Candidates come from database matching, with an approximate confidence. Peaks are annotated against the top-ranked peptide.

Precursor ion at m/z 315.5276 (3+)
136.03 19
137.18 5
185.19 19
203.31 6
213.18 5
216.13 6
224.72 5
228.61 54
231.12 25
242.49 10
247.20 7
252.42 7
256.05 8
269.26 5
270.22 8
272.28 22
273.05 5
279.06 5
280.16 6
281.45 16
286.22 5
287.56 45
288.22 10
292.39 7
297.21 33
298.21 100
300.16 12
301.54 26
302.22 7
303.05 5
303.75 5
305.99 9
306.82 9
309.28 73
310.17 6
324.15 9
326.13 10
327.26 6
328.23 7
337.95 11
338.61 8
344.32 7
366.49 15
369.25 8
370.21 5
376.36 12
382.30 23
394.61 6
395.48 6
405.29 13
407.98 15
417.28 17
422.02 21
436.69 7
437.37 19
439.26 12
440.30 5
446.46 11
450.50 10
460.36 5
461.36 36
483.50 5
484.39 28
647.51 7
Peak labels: 136.03: imm Y, 185.19: y1, 298.21: y2, 324.15: b5(2+), 369.25: y5(2+), 437.37: y6(2+), 461.36: y3, 484.39: b4, 647.51: b5
Top candidate: AK(+8)LYYLR(+10) - strong
PTMs: a heavy SILAC label on K2 and a heavy SILAC label on R7 | Share of listed intensity explained: 26% | From protein: Large ribosomal subunit protein bL19 (rplS, A6QGE1) | Neutral mass: 943.561 Da

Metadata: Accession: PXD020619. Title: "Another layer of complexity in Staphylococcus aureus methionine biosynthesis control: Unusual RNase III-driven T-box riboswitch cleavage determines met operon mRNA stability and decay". In terms of species, the sample is from Staphylococcus aureus subsp. aureus str. Newman. Cleavage enzyme: trypsin. Ion dissociation was performed by CID. MS2 resolution: low (0.5 m/z tolerance).